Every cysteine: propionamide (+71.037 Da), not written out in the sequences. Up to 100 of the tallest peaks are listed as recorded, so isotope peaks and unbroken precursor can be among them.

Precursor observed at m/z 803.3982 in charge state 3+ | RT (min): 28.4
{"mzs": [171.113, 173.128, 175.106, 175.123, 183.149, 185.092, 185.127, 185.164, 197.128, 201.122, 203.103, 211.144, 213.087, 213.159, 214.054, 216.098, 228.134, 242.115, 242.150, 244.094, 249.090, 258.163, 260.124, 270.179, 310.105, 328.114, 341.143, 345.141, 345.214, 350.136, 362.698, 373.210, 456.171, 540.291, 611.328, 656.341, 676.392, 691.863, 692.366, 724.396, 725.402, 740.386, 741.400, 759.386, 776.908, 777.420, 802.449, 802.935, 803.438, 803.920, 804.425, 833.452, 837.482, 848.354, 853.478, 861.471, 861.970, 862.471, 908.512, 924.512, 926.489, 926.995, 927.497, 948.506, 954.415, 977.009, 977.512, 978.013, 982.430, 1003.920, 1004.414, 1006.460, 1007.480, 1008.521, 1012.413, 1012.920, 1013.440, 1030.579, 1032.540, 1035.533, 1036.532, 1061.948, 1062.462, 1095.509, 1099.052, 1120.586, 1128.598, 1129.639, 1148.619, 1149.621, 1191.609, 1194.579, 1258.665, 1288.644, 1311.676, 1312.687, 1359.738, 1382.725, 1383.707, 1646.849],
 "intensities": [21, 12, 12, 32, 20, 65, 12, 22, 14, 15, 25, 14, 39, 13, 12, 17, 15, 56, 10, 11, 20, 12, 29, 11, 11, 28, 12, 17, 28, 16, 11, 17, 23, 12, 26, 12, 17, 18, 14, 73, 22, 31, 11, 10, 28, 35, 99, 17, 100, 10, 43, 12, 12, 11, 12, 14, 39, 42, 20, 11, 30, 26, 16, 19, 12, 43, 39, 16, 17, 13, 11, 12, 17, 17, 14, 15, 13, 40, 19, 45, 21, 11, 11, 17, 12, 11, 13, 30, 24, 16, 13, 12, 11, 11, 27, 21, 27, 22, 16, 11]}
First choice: DPDQTEGLGLAYLSSHIAHVER [0.99]
Modifications: none; Calculated monoisotopic mass: 2407.1768 Da; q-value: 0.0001; Precursor neutral mass: 2407.173 Da; Order not shown by the fragments: D1-P2, G9-L10, H19-R22
Annotation: 540.29 -> y4; 611.33 -> y5; 724.40 -> y6; 861.47 -> y7; 948.51 -> y8; 1035.53 -> y9; 1148.62 -> y10; 1311.68 -> y11; 656.34 -> y11++; 1382.73 -> y12; 691.86 -> y12++; 776.91 -> y14++; 833.45 -> y15++; 861.97 -> y16++; 926.49 -> y17++; 977.01 -> y18++; 213.09 -> b2; 328.11 -> b3; 456.17 -> b4; 1032.54 -> y19-NH3++; 310.11 -> b3-H2O; 185.09 -> a2; 228.13 -> int(GLG); 242.15 -> int(GLA); 341.14 -> int(PDQ); 345.14 -> int(DQT); 692.37 -> y12++ 13C; 725.40 -> y6 13C; 862.47 -> y16++ 13C; 927.00 -> y17++ 13C; 927.50 -> y17++ 13C2; 977.51 -> y18++ 13C; 978.01 -> y18++ 13C2; 1036.53 -> y9 13C; 1149.62 -> y10 13C; 1312.69 -> y11 13C
Probably mixed in: TTGIVLDSGDGVTHNVPIYEGYALPHAIM[Oxidation]R [z=4] - 203.10 -> b2; 260.12 -> b3; 373.21 -> b4; 740.39 -> y6; 924.51 -> y8

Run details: The peptides come from proteins digested with trypsin. MS/MS on Orbitrap Exploris 240, fragmentation by HCD.